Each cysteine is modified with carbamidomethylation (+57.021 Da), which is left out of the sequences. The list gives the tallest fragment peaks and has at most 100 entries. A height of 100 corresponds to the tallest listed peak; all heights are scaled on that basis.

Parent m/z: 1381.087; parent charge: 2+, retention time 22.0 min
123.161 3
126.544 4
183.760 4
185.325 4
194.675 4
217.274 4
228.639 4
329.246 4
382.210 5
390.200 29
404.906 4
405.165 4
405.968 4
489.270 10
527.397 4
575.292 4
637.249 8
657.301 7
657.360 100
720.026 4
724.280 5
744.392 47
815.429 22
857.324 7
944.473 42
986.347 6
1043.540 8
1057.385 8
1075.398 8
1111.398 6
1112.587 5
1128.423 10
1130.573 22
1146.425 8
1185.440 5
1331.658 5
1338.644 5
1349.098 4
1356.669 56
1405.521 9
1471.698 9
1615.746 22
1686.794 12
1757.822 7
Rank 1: TSDTSYSDM[Oxidation]AAGSDPESVEASPAVNEK
Probability correct: 99%
Modified residues: oxidation on M9
Monoisotopic mass: 2760.1556 Da
Intensity explained: 86%
Residues whose order the peaks leave open: T1-T4, S5-D8, G12-S13, P15-E16, P22-A23, N25-K27
Interpreted peaks:
657.360 y6
1356.669 y13
744.392 y7
944.473 y9
390.200 y3
815.429 y8
1130.573 y11
1615.746 y16
1686.794 y17
489.270 y4
1128.423 b11-H2O
1405.521 b14
1471.698 y14
1075.398 b10
1146.425 b11
1057.385 b10-H2O
1043.540 y10
637.249 b6-H2O
857.324 b8
1757.822 y18
986.347 b9-H2O
382.210 internal-PAVN
724.280 b7-H2O
1185.440 b12-H2O
1349.098 precursor-CH4SO++
405.165 b4

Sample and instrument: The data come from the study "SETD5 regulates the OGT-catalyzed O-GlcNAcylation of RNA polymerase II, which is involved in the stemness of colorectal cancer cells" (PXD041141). Taxonomy: Homo sapiens. Experimental condition: strain: HEK293T; material: cells, anti-FLAG immunoprecipitate (SETD5 gel band); genotype: Flag-SETD5 and OGT overexpression; treatment: Thiamet-G (OGA inhibitor); extract: anti-FLAG immunoprecipitation, in-gel tryptic digest. The proteins underwent trypsin digestion. Fragment spectra were generated by HCD and measured on Orbitrap Fusion Lumos.